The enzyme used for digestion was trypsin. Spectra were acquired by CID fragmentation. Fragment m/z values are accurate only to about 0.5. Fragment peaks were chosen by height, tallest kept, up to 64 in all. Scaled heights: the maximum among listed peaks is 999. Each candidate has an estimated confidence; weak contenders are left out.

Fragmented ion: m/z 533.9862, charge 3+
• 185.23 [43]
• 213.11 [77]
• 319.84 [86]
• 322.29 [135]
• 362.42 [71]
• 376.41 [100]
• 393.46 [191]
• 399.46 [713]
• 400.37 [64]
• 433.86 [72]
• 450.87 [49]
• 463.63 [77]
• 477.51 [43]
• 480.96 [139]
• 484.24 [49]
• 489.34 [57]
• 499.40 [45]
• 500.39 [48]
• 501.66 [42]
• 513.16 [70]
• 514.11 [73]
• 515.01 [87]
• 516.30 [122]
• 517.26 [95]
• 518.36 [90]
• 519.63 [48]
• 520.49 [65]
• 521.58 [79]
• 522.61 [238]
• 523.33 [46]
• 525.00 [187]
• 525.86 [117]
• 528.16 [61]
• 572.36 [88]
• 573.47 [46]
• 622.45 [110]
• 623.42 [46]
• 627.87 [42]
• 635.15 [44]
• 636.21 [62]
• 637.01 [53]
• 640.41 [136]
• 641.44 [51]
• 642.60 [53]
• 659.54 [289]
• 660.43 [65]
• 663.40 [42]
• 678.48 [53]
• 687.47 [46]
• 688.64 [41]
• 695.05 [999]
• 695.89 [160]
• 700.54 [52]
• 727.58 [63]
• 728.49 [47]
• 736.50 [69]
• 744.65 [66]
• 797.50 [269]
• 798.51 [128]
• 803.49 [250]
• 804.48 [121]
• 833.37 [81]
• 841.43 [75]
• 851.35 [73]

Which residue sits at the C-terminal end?
That is lysine (K).

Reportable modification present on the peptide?
None to report.

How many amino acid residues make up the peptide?
Length: 15 residues.

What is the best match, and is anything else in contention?
  KLSPITYPQGLALAK, 0.99

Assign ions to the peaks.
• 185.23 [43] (n/a)
• 213.11 [77] (n/a)
• 319.84 [86] (n/a)
• 322.29 [135] (n/a)
• 362.42 [71] (n/a)
• 376.41 [100] (n/a)
• 393.46 [191] (b7-H2O^2)
• 399.46 [713] (y8^2)
• 400.37 [64] (n/a)
• 433.86 [72] (n/a)
• 450.87 [49] (b8^2)
• 463.63 [77] (n/a)
• 477.51 [43] (n/a)
• 480.96 [139] (y9^2)
• 484.24 [49] (n/a)
• 489.34 [57] (n/a)
• 499.40 [45] (n/a)
• 500.39 [48] (n/a)
• 501.66 [42] (n/a)
• 513.16 [70] (n/a)
• 514.11 [73] (n/a)
• 515.01 [87] (b9^2)
• 516.30 [122] (n/a)
• 517.26 [95] (n/a)
• 518.36 [90] (n/a)
• 519.63 [48] (n/a)
• 520.49 [65] (n/a)
• 521.58 [79] (n/a)
• 522.61 [238] (n/a)
• 523.33 [46] (n/a)
• 525.00 [187] (n/a)
• 525.86 [117] (n/a)
• 528.16 [61] (n/a)
• 572.36 [88] (y6)
• 573.47 [46] (n/a)
• 622.45 [110] (b6-H2O)
• 623.42 [46] (n/a)
• 627.87 [42] (n/a)
• 635.15 [44] (n/a)
• 636.21 [62] (n/a)
• 637.01 [53] (n/a)
• 640.41 [136] (b6)
• 641.44 [51] (b6+i)
• 642.60 [53] (n/a)
• 659.54 [289] (n/a)
• 660.43 [65] (n/a)
• 663.40 [42] (n/a)
• 678.48 [53] (n/a)
• 687.47 [46] (n/a)
• 688.64 [41] (n/a)
• 695.05 [999] (n/a)
• 695.89 [160] (n/a)
• 700.54 [52] (y7)
• 727.58 [63] (n/a)
• 728.49 [47] (n/a)
• 736.50 [69] (y14^2)
• 744.65 [66] (n/a)
• 797.50 [269] (y8)
• 798.51 [128] (y8+i)
• 803.49 [250] (b7)
• 804.48 [121] (b7+i)
• 833.37 [81] (n/a)
• 841.43 [75] (n/a)
• 851.35 [73] (n/a)